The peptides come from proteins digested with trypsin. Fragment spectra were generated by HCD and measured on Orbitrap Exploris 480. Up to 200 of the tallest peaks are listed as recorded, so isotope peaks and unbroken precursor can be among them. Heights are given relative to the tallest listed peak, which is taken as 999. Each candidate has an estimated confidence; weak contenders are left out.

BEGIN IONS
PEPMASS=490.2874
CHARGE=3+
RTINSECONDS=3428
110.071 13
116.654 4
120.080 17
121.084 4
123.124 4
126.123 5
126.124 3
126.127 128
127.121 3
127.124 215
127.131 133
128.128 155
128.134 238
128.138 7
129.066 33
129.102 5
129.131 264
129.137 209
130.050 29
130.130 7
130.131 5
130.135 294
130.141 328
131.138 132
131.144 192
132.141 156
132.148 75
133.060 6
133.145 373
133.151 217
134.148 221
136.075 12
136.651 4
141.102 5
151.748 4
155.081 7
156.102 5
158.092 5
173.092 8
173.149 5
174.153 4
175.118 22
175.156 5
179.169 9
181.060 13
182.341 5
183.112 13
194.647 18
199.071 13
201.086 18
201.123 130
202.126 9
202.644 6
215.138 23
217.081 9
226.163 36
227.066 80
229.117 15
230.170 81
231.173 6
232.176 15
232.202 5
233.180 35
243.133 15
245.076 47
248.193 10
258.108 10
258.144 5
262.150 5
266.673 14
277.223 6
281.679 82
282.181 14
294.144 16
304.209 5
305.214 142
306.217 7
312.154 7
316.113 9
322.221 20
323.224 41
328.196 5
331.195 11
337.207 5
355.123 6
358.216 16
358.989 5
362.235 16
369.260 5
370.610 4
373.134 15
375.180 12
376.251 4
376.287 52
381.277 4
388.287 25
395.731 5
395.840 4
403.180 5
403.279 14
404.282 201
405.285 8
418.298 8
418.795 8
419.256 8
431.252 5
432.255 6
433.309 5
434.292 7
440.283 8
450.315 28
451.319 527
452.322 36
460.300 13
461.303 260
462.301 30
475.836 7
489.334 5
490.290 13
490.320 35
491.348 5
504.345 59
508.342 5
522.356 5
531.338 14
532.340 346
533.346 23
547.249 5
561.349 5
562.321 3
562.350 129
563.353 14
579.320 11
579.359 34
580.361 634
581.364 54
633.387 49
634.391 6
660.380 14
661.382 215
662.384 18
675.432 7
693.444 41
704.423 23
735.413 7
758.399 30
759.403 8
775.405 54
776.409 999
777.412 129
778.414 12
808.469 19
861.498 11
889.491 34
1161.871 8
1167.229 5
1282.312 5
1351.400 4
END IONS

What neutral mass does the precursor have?
1467.840 Da, where the mass equals 3 times (m/z − 1.00728).

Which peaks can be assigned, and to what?
y1 +K[TMTpro]: 451.319
y1^2: 226.163
y2 +E: 580.361
y3 +I: 693.444
y4 +D: 808.469
b1 +[TMTpro]-V: 404.282
b2 +G: 461.303
b3 +A: 532.340
b4 +E: 661.382
b5 +D: 776.409
b6 +I: 889.491
y1-NH3: 434.292
y2-H2O: 562.350
y2-H2O^2: 281.679
y3-H2O: 675.432
y4-H2O^2: 395.731
b5-H2O: 758.399
a1: 376.287
a2: 433.309
a3: 504.345
a4: 633.387
a6: 861.498
p^3: 490.290
internal-GA: 129.066
internal-AE-CO: 173.092
internal-AE: 201.086
internal-DI-CO: 201.123
internal-IE-CO: 215.138
internal-ED-CO: 217.081
internal-ED-H2O: 227.066
internal-DI: 229.117
internal-IE: 243.133
internal-ED: 245.076
internal-GAE: 258.108
internal-AED: 316.113
internal-GAED: 373.134
intact tag: 305.214
reporter: 126.123
reporter: 126.124
reporter: 126.127
reporter: 127.121
reporter: 127.124
reporter: 127.131
reporter: 128.128
reporter: 128.134
reporter: 128.138
reporter: 129.131
reporter: 129.137
reporter: 130.130
reporter: 130.131
reporter: 130.135
reporter: 130.141
reporter: 131.138
reporter: 131.144
reporter: 132.141
reporter: 132.148
reporter: 133.145
reporter: 133.151
reporter: 134.148
internal-DI-CO iso1: 202.126
y2-H2O^2 iso1: 282.181
intact tag iso1: 306.217
b1 iso1: 405.285
y1 iso1: 452.322
b3 iso1: 533.346
y2-H2O iso1: 563.353
y2 iso1: 581.364
a4 iso1: 634.391
b4 iso1: 662.384
b5-H2O iso1: 759.403
b5 iso1: 777.412
b5 iso2: 778.414

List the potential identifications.
  [TMTpro]-VGAEDIEK[TMTpro]	99%

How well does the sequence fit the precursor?
The error is -1.8 ppm, given a calculated m/z of 490.2883.

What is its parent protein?
Tumor necrosis factor receptor superfamily member 11B (TNFRSF11B, O00300), residues 307 to 314.

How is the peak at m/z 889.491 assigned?
The identity of the m/z 889.491 peak is b6: the first 6 residues (VGAEDI), charge 1+.